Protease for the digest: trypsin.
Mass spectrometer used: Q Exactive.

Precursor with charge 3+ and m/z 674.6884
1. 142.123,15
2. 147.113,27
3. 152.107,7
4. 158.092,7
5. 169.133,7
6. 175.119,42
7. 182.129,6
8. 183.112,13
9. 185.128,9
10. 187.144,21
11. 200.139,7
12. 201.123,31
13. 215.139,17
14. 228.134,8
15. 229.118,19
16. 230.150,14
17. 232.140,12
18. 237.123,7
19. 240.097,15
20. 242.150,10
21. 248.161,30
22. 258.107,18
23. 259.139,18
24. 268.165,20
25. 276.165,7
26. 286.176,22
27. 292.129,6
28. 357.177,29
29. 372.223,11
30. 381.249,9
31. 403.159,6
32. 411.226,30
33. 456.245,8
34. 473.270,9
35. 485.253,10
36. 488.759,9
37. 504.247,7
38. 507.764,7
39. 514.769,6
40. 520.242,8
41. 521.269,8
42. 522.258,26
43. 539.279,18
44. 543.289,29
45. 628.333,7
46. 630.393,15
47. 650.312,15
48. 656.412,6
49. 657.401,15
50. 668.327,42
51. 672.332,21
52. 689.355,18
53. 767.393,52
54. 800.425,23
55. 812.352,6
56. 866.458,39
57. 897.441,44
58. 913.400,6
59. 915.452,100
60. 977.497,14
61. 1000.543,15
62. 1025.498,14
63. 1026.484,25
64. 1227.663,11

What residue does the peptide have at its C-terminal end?
It is lysine (K).

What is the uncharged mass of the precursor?
Take the m/z, subtract 1.00728, multiply what remains by 3, and you get 2021.043 Da.

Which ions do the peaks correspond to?
y1 (147.113); y2 (248.161); y3 (411.226); y4 (539.279); y5 (668.327); y6 (767.393); y7 (866.458); b2 (215.139); b5 (543.289); b6 (672.332); b7 (800.425); b8 (915.452); b9++ (514.769); b11++ (628.333); y2-H2O (230.150); y4-H2O (521.269); y4-NH3 (522.258); y5-H2O (650.312); y8-NH3 (977.497); y8-H2O++ (488.759); b8-H2O (897.441); a2 (187.144); internal-QV-CO (200.139); internal-DI-CO (201.123); internal-QV (228.134); internal-DI (229.118); internal-EQ-H2O (240.097); internal-IQ (242.150); internal-EQ (258.107); internal-QY (292.129); internal-DIQ (357.177); internal-DIQV (456.245); internal-VEQY (520.242)

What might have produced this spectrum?
LTGRDEKDIQVVEQYTK
Certainty: 99%
Also possible: n/a

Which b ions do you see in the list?
b2, b5, b6, b7, b8, b9 and b11.

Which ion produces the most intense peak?
Identity of m/z 915.452: b8 - the first 8 residues (LTGRDEKD), charge 1+.

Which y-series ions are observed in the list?
y1, y2, y3, y4, y5, y6 and y7.

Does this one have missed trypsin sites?
missed=2; after R4 and K7.